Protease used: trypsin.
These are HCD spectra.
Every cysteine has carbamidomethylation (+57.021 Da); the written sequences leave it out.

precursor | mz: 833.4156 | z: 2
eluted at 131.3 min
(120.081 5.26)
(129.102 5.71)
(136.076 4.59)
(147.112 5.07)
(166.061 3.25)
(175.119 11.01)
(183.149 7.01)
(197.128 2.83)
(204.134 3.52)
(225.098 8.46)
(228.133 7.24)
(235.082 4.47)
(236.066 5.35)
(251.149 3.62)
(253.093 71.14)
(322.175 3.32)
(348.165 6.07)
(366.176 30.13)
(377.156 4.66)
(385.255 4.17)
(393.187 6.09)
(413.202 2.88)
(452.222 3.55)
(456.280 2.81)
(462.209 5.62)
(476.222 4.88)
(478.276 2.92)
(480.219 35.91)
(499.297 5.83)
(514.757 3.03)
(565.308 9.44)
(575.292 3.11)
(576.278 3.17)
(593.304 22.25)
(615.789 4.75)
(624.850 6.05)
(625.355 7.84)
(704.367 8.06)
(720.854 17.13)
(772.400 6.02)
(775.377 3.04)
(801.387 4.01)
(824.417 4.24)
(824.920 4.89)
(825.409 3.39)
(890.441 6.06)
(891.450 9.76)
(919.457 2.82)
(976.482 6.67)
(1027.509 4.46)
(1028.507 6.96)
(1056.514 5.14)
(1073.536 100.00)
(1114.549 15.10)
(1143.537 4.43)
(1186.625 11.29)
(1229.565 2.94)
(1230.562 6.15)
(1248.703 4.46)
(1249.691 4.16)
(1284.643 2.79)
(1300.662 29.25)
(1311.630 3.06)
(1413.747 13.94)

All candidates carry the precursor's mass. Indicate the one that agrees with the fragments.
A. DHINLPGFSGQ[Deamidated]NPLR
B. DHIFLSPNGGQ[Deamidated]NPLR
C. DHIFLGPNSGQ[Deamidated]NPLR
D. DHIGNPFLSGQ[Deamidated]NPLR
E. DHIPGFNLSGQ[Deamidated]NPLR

A, peptide DHINLPGFSGQ[Deamidated]NPLR.

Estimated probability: 98%
What each peak is: 120.081 imm. F | 175.119 y1 | 225.098 a2 | 228.133 internal-IN | 235.082 b2-H2O | 251.149 internal-HI | 253.093 b2 | 348.165 b3-H2O | 366.176 b3 | 385.255 y3 | 452.222 a4 | 462.209 b4-H2O | 478.276 internal-HINL | 480.219 b4 | 499.297 y4 | 565.308 a5 | 575.292 b5-H2O | 576.278 b5-NH3 | 593.304 b5 | 772.400 y7 | 824.417 precursor-H2O++ | 824.920 precursor-H2O++ iso1 | 919.457 y8 | 976.482 y9 | 1056.514 y10-NH3 | 1073.536 y10 | 1186.625 y11 | 1300.662 y12 | 1413.747 y13